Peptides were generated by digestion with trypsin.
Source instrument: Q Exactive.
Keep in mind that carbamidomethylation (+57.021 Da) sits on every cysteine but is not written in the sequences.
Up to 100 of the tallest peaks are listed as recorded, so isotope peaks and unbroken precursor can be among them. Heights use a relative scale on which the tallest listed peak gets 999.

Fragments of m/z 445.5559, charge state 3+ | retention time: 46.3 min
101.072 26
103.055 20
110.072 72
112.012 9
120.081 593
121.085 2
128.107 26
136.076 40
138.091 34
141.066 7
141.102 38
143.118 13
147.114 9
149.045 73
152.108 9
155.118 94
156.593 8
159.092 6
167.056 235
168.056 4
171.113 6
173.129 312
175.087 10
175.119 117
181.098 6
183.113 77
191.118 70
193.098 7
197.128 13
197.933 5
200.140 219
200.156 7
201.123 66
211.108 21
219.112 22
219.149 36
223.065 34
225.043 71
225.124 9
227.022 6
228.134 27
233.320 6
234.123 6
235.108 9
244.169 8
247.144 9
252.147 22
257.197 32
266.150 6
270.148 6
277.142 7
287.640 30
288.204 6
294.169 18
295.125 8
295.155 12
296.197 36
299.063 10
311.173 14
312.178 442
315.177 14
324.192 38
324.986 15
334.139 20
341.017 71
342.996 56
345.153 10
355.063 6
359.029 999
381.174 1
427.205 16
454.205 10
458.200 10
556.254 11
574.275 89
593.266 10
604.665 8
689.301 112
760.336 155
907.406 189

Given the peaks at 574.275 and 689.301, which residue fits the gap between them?
The spacing comes out at 115.026. That corresponds to aspartate (D), residue mass 115.027.

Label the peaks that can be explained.
175.119 y1 +R; 312.178 y2 +H; 156.593 y2^2; 427.205 y3 +D; 574.275 y4 +F; 287.640 y4^2; 689.301 y5 +D; 345.153 y5^2; 760.336 y6 +A; 907.406 y7 +F; 454.205 y7^2; 228.134 b2 +NL; 294.169 y2-H2O; 295.155 y2-NH3; 211.108 b2-NH3; 311.173 b3-H2O; 200.140 a2; 173.129 internal TV-CO; 183.113 internal TV-H2O; 191.118 internal FA-CO; 201.123 internal TV; 219.112 internal FA; 219.149 internal VF-CO; 247.144 internal VF; 334.139 internal FAD; 110.072 imm H; 120.081 imm F; 121.085 imm F M+1

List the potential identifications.
NLTVFADFDHR [0.99]

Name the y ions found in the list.
y1, y2, y3, y4, y5, y6 and y7.

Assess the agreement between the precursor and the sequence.
The theoretical m/z is 445.5544, which gives an error of +3.3 ppm.

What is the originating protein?
Putative exported beta-lactamase protein (TPE_2035, S6A8V9, Treponema pedis), residues 50 to 60.